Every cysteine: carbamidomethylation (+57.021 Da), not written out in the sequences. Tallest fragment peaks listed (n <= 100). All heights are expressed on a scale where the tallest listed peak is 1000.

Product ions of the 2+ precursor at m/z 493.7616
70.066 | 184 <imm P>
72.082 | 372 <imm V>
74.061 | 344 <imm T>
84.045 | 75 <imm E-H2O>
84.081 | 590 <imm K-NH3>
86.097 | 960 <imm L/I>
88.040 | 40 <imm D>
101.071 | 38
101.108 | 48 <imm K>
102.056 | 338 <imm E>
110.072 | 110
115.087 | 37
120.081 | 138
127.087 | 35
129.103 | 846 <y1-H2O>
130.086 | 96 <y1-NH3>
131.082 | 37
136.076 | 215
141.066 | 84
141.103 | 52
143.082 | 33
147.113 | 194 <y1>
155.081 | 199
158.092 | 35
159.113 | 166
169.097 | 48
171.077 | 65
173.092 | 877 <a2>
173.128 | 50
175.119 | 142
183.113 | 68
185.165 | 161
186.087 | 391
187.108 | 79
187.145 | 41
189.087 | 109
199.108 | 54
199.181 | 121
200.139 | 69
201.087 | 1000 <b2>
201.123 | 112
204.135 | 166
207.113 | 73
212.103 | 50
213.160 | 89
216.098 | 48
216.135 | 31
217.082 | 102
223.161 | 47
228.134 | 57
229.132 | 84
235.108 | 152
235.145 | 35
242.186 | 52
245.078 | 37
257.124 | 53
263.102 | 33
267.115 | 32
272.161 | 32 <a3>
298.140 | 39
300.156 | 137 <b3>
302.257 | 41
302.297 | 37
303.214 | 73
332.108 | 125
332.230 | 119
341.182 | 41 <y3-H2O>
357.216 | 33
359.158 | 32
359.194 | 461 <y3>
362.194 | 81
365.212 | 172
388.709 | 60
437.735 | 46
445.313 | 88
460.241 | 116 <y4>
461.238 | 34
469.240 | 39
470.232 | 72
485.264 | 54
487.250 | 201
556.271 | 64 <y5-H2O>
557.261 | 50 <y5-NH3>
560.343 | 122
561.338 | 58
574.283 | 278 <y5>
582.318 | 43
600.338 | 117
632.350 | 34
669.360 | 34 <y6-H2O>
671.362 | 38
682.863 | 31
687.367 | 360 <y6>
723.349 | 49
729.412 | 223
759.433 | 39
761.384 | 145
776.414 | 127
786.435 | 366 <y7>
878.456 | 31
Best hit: AEVLNTPDK
Conf.: almost certain, 99%
Mass error: +0.6 ppm | Share of listed intensity explained: 56% | Taxon: Ectocarpus siliculosus | Measured neutral mass: 985.509 Da | Order taken from the database: A1-E2, P7-D8
Probably mixed in: KSVGDLTSEDLKGK (3+), giving 204.135: y2, 216.135: b2, 332.230: y3, 445.313: y4, 487.250: b5, 560.343: y5, 600.338: b6, 776.414: y7

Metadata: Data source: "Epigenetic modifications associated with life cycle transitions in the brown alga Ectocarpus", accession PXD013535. Organism(s): Ectocarpus siliculosus. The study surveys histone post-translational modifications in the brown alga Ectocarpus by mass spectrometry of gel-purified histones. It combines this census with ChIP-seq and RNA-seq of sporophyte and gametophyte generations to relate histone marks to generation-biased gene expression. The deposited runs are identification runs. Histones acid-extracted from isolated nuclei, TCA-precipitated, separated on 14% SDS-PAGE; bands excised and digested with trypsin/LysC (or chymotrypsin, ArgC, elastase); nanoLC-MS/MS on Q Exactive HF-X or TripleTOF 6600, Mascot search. Conditions of this sample: strain: Ec32; material: histones from isolated nuclei; extract: acid-extracted histones, SDS-PAGE gel band, protease digest. Digest: trypsin. Instrument and fragmentation method: Q Exactive HF-X, HCD.